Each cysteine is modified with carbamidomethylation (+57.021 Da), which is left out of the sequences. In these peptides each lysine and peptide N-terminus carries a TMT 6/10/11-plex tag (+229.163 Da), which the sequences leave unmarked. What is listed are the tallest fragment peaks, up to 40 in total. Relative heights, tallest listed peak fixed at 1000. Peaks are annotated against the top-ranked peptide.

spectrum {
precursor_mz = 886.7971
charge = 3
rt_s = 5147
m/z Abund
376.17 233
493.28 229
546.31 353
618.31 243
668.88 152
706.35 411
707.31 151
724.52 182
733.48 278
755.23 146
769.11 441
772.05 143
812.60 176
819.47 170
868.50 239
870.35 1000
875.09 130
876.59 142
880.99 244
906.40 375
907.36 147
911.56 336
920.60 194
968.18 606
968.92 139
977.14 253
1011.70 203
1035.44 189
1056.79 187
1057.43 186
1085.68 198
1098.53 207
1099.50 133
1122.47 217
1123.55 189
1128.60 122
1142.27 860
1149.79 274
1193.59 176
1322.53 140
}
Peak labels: 376.17 y1; 546.31 y3; 706.35 y4; 819.47 y5; 906.40 y6; 1035.44 y7; 1122.47 y8; 1193.59 y9; 1322.53 y10; 1149.79 y18++; 493.28 b6++; 1098.53 b7; 618.31 b8++; 668.88 b9++; 733.48 b10++; 769.11 b11++; 812.60 b12++; 920.60 b14++; 977.14 b15++; 1056.79 b16++; 1085.68 b17++; 1142.27 b18++; 911.56 b14-H2O++; 968.18 b15-H2O++; 880.99 precursor-H2O+++; 707.31 y4 M+1; 907.36 y6 M+1; 1099.50 b7 M+1; 1123.55 y8 M+1
Best hit: MPHVQYIHTEASESLCGLK (0.99)
PTMs: only the fixed ones | Formula: C111[13C]8H190N28[15N]2O34S2 | Theoretical neutral mass: 2657.3711 Da | Intensity explained: 75% | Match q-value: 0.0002 | Source protein: Metalloproteinase inhibitor 3 (TIMP3, P35625) | Position in protein: 76-94 | Protein's organism: Homo sapiens | Residues whose order the peaks leave open: P2-Y6

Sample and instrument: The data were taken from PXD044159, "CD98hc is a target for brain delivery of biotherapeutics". Organism(s): Homo sapiens. The study engineers an Fc-based transport vehicle binding CD98hc (SLC3A2) to carry antibodies across the blood-brain barrier, and characterises its kinetics and biodistribution in knock-in mice and cynomolgus monkeys. These runs are TMT-multiplexed proteomics of isolated brain vessels (capillaries), likely used to profile membrane transporter targets such as CD98hc at the blood-brain barrier. The runs are two TMT sets, each split into 8 high-pH fractions. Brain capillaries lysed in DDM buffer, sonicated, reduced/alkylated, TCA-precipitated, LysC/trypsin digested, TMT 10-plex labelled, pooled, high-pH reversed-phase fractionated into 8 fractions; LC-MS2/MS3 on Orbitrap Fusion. Proteolysis: trypsin. Run on Orbitrap Fusion, fragmented with CID. The fragment scans are low resolution (about ±0.5 m/z).